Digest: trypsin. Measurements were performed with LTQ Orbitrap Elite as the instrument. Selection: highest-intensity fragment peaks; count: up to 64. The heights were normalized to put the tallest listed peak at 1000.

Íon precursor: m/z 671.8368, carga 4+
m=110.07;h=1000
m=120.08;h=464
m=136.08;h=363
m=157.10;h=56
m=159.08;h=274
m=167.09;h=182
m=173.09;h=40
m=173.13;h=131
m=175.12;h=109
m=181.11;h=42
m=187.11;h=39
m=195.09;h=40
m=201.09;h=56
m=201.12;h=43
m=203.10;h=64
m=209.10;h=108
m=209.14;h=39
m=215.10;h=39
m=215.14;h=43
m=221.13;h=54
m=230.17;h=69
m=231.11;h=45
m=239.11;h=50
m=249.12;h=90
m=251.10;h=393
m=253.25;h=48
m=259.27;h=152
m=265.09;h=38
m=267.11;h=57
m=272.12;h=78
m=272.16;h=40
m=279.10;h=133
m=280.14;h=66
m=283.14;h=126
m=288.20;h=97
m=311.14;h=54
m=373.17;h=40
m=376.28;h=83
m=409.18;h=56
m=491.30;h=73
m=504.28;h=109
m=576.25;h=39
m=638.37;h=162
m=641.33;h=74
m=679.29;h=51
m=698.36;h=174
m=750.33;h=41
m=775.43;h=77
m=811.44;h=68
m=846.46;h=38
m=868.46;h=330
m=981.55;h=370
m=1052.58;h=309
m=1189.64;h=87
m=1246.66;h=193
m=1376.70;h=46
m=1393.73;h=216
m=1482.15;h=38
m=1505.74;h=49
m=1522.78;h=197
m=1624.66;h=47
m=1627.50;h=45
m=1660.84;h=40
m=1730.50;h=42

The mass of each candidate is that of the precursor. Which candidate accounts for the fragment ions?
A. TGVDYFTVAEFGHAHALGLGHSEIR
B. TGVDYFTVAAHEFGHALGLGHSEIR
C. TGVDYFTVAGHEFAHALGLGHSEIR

Choose B, TGVDYFTVAAHEFGHALGLGHSEIR. Matched fragment ions of the b and y series: 12 for A, 15 for B and 12 for C.

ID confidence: confident
Matched peaks: [(110.07, "imm(H)"), (120.08, "imm(F)"), (136.08, "imm(Y)"), (157.10, "GV internal"), (159.08, "b2"), (167.09, "GH-CO internal"), (173.13, "TV-CO internal"), (175.12, "y1"), (181.11, "AH-CO internal"), (187.11, "VD-CO internal"), (195.09, "GH internal"), (201.12, "TV internal"), (209.10, "AH internal"), (215.10, "VD internal"), (221.13, "FT-CO internal"), (231.11, "FT-H2O internal"), (239.11, "HE-CO internal"), (249.12, "FT internal"), (251.10, "DY-CO internal"), (267.11, "HE internal"), (272.12, "GVD internal"), (272.16, "TVA internal"), (279.10, "DY internal"), (280.14, "AAH internal"), (283.14, "YF-CO internal"), (288.20, "y2"), (311.14, "YF internal"), (373.17, "b4"), (409.18, "AAHE internal"), (504.28, "y4"), (641.33, "y5"), (698.36, "y6"), (811.44, "y7"), (868.46, "y8"), (981.55, "y9"), (1052.58, "y10"), (1189.64, "y11"), (1246.66, "y12"), (1376.70, "y13-NH3"), (1393.73, "y13"), (1505.74, "y14-NH3"), (1522.78, "y14")]